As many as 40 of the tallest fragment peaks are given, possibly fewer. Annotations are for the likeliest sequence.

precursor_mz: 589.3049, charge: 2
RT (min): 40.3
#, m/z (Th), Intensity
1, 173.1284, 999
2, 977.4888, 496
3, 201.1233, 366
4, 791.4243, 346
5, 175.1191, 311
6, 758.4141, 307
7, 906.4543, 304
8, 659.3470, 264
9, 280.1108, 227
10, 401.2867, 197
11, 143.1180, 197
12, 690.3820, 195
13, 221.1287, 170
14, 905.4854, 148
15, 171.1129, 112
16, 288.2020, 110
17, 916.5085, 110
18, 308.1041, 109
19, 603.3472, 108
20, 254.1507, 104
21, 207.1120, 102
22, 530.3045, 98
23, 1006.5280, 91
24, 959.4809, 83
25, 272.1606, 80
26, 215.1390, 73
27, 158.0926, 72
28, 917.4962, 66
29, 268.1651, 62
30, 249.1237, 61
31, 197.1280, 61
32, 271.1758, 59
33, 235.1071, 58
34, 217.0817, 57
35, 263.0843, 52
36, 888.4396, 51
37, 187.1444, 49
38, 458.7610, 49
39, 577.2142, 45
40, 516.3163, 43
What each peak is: 175.1191 [y1 +R], 288.2020 [y2 +L], 401.2867 [y3 +L], 516.3163 [y4 +D], 603.3472 [y5 +S], 690.3820 [y6 +S], 791.4243 [y7 +T], 906.4543 [y8 +D], 977.4888 [y9 +A], 201.1233 [b2 +SL], 272.1606 [b3 +A], 158.0926 [y1-NH3], 271.1758 [y2-NH3], 888.4396 [y8-H2O], 959.4809 [y9-H2O], 254.1507 [b3-H2O], 173.1284 [a2], 217.0817 [DT internal]
Top candidate: SLADTSSDLLR [99%]
Molecular formula: C48H84N14O20
Monoisotopic mass: 1176.5986 Da
Precursor mass error: -2.9 ppm
Bonds covered: 9 of 10
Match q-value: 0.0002
Protein's organism: Madurella mycetomatis
Residues whose order the peaks leave open: S1-L2

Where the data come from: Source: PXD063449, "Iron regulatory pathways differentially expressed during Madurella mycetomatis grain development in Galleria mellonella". The analysed material came from Madurella mycetomatis. Protease: trypsin. Instrument: Q Exactive; fragmentation: HCD.